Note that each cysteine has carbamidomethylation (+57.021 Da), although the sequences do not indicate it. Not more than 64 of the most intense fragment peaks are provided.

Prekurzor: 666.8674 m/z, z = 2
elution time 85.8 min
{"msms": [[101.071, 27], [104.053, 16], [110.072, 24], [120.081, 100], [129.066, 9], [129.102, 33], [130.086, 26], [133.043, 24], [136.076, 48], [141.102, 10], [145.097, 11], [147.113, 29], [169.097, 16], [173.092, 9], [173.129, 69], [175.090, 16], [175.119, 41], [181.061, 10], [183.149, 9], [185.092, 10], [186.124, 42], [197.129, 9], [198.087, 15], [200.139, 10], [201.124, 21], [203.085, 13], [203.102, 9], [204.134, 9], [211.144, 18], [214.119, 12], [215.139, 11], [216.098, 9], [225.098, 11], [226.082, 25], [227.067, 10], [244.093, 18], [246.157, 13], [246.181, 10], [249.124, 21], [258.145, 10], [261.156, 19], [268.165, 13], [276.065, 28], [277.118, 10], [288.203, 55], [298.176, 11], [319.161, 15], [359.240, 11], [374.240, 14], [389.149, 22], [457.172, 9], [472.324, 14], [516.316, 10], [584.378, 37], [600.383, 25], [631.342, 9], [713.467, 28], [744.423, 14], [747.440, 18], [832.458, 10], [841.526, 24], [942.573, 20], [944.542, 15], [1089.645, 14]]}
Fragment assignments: y1+ +R = 175.119 | y2+ +A = 246.157 | y3+ +L = 359.240 | y4+ +L = 472.324 | y5+ +Q = 600.383 | y6+ +L = 713.467 | y7+ +Q = 841.526 | y8+ +T = 942.573 | y9+ +F = 1089.645 | b2+ +QD = 244.093 | b2-H2O+ = 226.082 | b2-NH3+ = 227.067 | a1+ = 101.071 | a2+ = 216.098 | immonium F = 120.081
Candidates, best first:
* QDFTQLQLLAR (prob. 0.99)
Modified residues: none; Formula: C59H97N17O18; Calculated mass: 1331.7197 Da; Error: +0.4 ppm; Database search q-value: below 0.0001; Protein match: o-succinylbenzoate synthase (menC, A0A380E4C3); Protein positions: 179-189; Species: Staphylococcus aureus; Neutral mass: 1331.720 Da

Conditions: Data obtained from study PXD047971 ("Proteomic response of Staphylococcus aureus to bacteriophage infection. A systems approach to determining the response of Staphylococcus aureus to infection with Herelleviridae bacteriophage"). The sample derives from Staphylococcus aureus. Sample conditions: strain: SA191REV (sequence type 239); material: cells; medium: LB. The protease here was trypsin. The mass spectrometer used for acquisition was Q Exactive HF.